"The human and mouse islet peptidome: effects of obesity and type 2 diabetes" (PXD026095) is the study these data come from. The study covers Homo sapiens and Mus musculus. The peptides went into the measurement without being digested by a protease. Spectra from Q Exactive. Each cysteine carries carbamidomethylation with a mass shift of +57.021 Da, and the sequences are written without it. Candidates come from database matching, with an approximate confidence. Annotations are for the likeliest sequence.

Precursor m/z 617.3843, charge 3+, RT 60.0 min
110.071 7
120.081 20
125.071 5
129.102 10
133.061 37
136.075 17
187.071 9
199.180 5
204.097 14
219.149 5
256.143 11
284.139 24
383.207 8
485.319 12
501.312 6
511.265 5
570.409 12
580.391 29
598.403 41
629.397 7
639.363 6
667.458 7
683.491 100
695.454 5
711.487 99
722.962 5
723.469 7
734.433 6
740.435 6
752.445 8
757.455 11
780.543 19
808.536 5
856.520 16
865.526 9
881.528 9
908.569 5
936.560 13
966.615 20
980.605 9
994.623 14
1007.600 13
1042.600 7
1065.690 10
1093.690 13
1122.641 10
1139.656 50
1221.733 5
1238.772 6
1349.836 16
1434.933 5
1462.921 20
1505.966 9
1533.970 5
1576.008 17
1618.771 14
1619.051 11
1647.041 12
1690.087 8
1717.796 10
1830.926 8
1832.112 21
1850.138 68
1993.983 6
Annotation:
133.061  y(1) +N
204.097  y(2) +A
629.397  y(6)
757.455  y(7) +Q
856.520  y(8) +V
1042.600  y(9) +W
1139.656  y(10) +P
485.319  b(4)
598.403  b(5) +L
711.487  b(6) +I
808.536  b(7) +P
994.623  b(8) +W
1093.690  b(9) +V
1221.733  b(10) +Q
1349.836  b(11) +K
1462.921  b(12) +I
1576.008  b(13) +L
1647.041  b(14) +A
187.071  y(2)-NH3
740.435  y(7)-NH3
1122.641  y(10)-NH3
120.081  b(2)-NH3++
580.391  b(5)-H2O
722.962  b(12)-H2O++
570.409  a(5)
683.491  a(6)
780.543  a(7)
1065.690  a(9)
1434.933  a(12)
1619.051  a(14)
1850.138  parent
256.143  internal PW-CO
284.139  internal PW
383.207  internal PWV
511.265  internal PWVQ
639.363  internal PWVQK
752.445  internal PWVQKI
723.469  b(12)-H2O++ 13C
Best hit: RVTKLIPWVQKILAAN
Estimated confidence: high, 99%
Other candidates: nothing close
Explained intensity: 76%
Residues the ladder does not order: R1-K4